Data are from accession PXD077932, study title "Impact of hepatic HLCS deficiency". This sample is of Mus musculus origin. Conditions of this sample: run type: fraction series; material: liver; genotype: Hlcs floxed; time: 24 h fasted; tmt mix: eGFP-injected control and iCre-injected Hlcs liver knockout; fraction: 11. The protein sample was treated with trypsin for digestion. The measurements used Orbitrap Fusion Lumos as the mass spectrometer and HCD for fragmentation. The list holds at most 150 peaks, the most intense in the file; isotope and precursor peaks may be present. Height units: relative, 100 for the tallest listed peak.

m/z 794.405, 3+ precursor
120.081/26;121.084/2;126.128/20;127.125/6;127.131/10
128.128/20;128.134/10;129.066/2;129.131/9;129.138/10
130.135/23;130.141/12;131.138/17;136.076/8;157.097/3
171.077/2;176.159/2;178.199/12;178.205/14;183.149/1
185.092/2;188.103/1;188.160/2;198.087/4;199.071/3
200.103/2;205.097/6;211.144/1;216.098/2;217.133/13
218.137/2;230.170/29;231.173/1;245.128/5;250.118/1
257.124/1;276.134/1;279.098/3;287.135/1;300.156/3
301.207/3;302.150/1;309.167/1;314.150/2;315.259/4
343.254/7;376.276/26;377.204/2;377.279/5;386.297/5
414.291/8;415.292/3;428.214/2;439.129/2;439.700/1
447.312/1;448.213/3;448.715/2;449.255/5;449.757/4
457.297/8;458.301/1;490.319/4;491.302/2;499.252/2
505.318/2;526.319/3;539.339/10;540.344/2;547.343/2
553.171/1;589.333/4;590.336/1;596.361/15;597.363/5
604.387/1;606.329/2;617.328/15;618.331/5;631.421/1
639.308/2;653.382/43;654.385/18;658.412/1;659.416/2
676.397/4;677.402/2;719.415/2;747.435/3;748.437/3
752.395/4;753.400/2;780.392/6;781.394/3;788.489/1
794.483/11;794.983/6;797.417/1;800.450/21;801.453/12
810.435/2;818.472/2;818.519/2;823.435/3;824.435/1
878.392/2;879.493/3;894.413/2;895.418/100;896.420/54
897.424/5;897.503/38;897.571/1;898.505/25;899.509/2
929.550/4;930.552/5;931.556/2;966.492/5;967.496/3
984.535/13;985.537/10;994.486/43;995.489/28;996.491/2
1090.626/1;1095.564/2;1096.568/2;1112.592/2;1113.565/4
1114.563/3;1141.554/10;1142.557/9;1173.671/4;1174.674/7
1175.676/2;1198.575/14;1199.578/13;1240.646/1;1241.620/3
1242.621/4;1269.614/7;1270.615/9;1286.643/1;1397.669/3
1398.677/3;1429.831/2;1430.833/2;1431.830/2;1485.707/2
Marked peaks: 120.081 Imm-F; 121.084 Imm-F isotope; 126.128 reporter ion; 127.125 reporter ion; 127.131 reporter ion; 128.128 reporter ion; 128.134 reporter ion; 129.066 internal-GA; 129.131 reporter ion; 129.138 reporter ion; 130.135 reporter ion; 130.141 reporter ion; 131.138 reporter ion; 136.076 Imm-Y; 157.097 internal-SP-CO; 185.092 internal-SP; 188.103 internal-QS-CO; 198.087 internal-QS-H2O; 200.103 internal-AQ; 205.097 internal-FG; 216.098 internal-QS; 217.133 internal-PF-CO; 218.137 internal-PF-CO isotope; 230.170 tag ion; 231.173 tag ion isotope; 245.128 internal-PF; 257.124 internal-GAQ; 276.134 internal-FGA; 279.098 internal-YD; 287.135 internal-AQS; 302.150 internal-PFG; 315.259 a1; 343.254 b1; 376.276 y1; 377.279 y1 isotope; 439.129 internal-C[Carbamidomethyl]YD; 449.255 y6²⁺; 449.757 y6²⁺ isotope; 457.297 b2; 458.301 b2 isotope; 539.339 y2; 540.344 y2 isotope; 553.171 internal-NC[Carbamidomethyl]YD; 589.333 a3; 590.336 a3 isotope; 596.361 y3; 597.363 y3 isotope; 617.328 b3; 618.331 b3 isotope; 653.382 y4; 654.385 y4 isotope; 752.395 a4; 753.400 a4 isotope; 780.392 b4; 781.394 b4 isotope; 800.450 y5; 801.453 y5 isotope; 878.392 b5-NH3; 895.418 b5; 896.420 b5 isotope; 897.424 b5 2nd isotope; 897.503 y6; 898.505 y6 isotope; 899.509 y6 2nd isotope; 966.492 a6; 967.496 a6 isotope; 984.535 y7; 985.537 y7 isotope; 994.486 b6; 995.489 b6 isotope; 996.491 b6 2nd isotope; 1095.564 y8-NH3; 1096.568 y8-NH3 isotope; 1112.592 y8; 1113.565 a7; 1114.563 a7 isotope; 1141.554 b7; 1142.557 b7 isotope; 1198.575 b8; 1199.578 b8 isotope; 1240.646 y10; 1241.620 a9; 1242.621 a9 isotope; 1269.614 b9; 1270.615 b9 isotope; 1397.669 b10; 1398.677 b10 isotope
Top hit: [TMT6plex]-INC[Carbamidomethyl]YDVFGAQSPFGGYK[TMT6plex] - very high, 99%
PTMs: a TMT 6/10/11-plex tag on the N-terminus, carbamidomethylation on C3 and a TMT 6/10/11-plex tag on K17
Matched intensity: 83%
Protein's organism: Mus musculus
Observed mass: 2380.193 Da
Cleavage: one end was not made by the enzyme
Stretches of unproven order: none